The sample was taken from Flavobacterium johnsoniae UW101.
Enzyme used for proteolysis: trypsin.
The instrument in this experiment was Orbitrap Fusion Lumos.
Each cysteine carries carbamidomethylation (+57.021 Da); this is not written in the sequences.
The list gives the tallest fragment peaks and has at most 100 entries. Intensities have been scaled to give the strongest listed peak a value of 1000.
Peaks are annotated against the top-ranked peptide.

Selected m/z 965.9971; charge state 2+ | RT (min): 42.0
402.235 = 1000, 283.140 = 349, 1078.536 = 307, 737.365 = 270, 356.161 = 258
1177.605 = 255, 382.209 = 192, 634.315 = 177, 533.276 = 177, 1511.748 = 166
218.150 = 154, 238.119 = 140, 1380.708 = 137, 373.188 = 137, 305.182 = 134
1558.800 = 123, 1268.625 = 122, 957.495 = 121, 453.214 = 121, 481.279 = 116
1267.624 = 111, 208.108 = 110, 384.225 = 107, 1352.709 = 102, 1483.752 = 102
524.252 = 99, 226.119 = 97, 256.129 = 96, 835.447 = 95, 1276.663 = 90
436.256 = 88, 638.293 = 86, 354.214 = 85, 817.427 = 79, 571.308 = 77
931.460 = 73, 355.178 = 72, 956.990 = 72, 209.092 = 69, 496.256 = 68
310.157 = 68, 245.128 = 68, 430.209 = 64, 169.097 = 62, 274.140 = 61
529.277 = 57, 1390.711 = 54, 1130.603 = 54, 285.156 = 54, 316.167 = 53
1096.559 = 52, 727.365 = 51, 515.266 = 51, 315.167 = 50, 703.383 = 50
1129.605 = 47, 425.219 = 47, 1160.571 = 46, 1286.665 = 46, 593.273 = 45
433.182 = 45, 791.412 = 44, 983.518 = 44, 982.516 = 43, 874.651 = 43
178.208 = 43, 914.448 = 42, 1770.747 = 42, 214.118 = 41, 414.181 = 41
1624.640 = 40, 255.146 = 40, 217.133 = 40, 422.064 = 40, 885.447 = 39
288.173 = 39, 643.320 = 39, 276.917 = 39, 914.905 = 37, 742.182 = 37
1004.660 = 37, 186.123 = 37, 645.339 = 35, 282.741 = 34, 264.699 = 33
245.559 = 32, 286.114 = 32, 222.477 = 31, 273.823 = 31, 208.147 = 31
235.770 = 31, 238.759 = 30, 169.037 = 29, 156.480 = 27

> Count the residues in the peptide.
Length: 18 residues.

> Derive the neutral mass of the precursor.
M = (m/z − 1.00728) × 2 = 1929.980 Da.

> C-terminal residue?
Lysine, K.

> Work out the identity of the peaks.
y2+: 218.15
y3+: 305.18
y4+: 402.24
y5+: 533.28
y7+: 703.38
y8+: 817.43
y9+: 931.46
y10+: 1078.54
y11+: 1177.61
y12+: 1276.66
y13+: 1390.71
y15+: 1558.80
b2+: 226.12
b3+: 373.19
y4-H2O+: 384.23
y5-H2O+: 515.27
y9-NH3+: 914.45
y11-NH3+: 1160.57
b2-H2O+: 208.11
b2-NH3+: 209.09
b3-H2O+: 355.18
b3-NH3+: 356.16
b4-NH3+: 453.21
b5-NH3+: 524.25
b6-NH3+: 638.29
b7-NH3+: 737.37
b8-H2O+: 835.45
b9-H2O+: 982.52
b10-H2O+: 1096.56
b12-H2O+: 1267.62
b13-H2O+: 1380.71
b14-H2O+: 1511.75
parent-H2O++: 956.99
int PA: 169.10
int NV-CO: 186.12
int NV: 214.12
int PF-CO: 217.13
int PSA-H2O: 238.12
int PF: 245.13
int PSA: 256.13
int PAN: 283.14
int ANV: 285.16
int NNG: 286.11
int FPA: 316.17
int PANV: 382.21
int FPAN: 430.21
int FNNG: 433.18
int PANVV: 481.28
parent-H2O++ M+1: 957.50
b9-H2O+ M+1: 983.52
b12-H2O+ M+1: 1268.63

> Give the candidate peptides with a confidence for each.
QPFPANVVFNNGLMPSAK (99%)

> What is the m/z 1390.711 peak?
The peak at m/z 1390.711 is assigned to y13+, which represents the last 13 residues (NVVFNNGLMPSAK), charge 1+.

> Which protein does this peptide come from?
cellulase (Fjoh_1022, A5FL64), residues 21 to 38.

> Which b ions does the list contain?
b2 and b3.

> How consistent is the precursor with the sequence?
The error is +1.3 ppm relative to the theoretical m/z of 965.9958.